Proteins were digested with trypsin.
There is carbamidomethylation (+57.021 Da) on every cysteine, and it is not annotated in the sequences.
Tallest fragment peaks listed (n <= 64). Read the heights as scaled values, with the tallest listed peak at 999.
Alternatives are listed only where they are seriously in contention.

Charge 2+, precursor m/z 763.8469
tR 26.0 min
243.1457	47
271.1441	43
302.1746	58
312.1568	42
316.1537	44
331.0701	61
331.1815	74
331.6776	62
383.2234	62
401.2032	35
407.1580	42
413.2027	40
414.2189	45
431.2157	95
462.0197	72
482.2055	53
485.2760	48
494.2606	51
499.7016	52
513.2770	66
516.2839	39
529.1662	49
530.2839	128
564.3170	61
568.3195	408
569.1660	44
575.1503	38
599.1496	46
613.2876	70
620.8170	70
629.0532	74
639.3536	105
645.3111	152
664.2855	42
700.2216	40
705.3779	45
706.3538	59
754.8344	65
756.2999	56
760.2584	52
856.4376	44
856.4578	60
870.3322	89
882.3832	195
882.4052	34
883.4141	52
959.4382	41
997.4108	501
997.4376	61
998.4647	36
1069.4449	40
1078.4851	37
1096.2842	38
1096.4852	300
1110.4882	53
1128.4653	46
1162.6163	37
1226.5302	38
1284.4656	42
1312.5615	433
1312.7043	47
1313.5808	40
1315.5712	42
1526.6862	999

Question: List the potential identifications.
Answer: TLSEVDY[Phospho]APAGPAR
Confidence: 0.99

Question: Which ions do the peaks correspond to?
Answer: 302.17 (b3) | 316.15 (int SEV) | 413.20 (b4-H2O) | 431.22 (b4) | 530.28 (b5) | 568.32 (y6) | 639.35 (y7) | 645.31 (b6) | 754.83 (p-H2O 2+) | 870.33 (b7-H2O) | 882.38 (y8) | 997.41 (y9) | 1078.49 (y10-H2O) | 1096.49 (y10) | 1312.56 (y12) | 1526.69 (p)

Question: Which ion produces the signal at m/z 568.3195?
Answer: Identity of m/z 568.3195: y6 - the last 6 residues (PAGPAR), charge 1+.